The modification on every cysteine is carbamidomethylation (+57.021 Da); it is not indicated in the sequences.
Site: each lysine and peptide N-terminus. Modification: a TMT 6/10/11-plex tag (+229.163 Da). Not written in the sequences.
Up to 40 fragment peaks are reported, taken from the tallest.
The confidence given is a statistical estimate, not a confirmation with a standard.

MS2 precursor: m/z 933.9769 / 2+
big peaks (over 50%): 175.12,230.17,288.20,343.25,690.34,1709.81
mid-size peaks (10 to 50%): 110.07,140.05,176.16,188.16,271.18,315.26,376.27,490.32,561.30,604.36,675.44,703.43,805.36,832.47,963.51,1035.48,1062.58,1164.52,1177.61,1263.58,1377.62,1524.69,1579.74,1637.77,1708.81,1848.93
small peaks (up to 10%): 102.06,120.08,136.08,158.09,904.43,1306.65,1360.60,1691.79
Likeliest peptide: LFNVEMVDESGEIR [99%]
Calculated monoisotopic mass: 1865.9396 Da; Organism: Nematostella vectensis; Residues whose order the peaks leave open: S10-E12
Fragment matches: whole tag 230.17, y6 690.34, y1 175.12, y2 288.20, b1 343.25, y13 1524.69, b5 832.47, b3 604.36, b6 963.51, a1 315.26, y5 561.30, b8 1177.61, b2 490.32, y10 1164.52, b4 703.43, y12 1377.62, y9 1035.48, a4 675.44, y11 1263.58, b7 1062.58, y7 805.36, y2-NH3 271.18, b12 1579.74, b9 1306.65, y1-NH3 158.09, E immonium 102.06, y8 904.43, y12-NH3 1360.60, F immonium 120.08

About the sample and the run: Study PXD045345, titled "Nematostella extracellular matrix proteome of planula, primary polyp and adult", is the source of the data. Taxon: Nematostella vectensis. Recorded for this sample: material: decellularized mesoglea (extracellular matrix). The digest was prepared with trypsin. Spectrometer: Q Exactive.